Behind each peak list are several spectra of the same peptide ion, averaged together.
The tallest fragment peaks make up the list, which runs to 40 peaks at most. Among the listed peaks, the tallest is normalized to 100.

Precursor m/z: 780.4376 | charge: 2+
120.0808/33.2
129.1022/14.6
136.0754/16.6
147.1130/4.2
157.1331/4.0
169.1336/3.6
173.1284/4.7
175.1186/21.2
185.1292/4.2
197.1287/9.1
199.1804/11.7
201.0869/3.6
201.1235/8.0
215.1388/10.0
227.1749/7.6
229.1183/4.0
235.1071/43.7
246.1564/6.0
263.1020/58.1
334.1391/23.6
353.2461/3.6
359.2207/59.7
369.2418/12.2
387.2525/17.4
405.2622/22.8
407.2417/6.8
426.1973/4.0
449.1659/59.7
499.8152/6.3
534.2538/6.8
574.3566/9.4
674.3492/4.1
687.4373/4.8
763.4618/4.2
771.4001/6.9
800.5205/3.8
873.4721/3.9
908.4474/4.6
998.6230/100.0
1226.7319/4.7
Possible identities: {"DFADIPTLLSGLVAK": "high"}
Mods: none | Formula: C72H118N16O22 | Explained intensity: 65% | Bond coverage: 8 of 14
Peak annotations: 120.0808 [Imm-F] | 129.1022 [y1-H2O] | 147.1130 [y1] | 197.1287 [TL-H2O internal] | 199.1804 [LL-CO internal] | 201.1235 [y2-NH3] | 215.1388 [TL internal] | 227.1749 [LL internal] | 229.1183 [DI internal] | 235.1071 [a2] | 263.1020 [b2] | 334.1391 [b3] | 449.1659 [b4] | 499.8152 [y10++] | 574.3566 [y6] | 687.4373 [y7] | 800.5205 [y8] | 998.6230 [y10] | 1226.7319 [y12]

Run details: Organism(s): Escherichia coli. Fragmentation was done with HCD.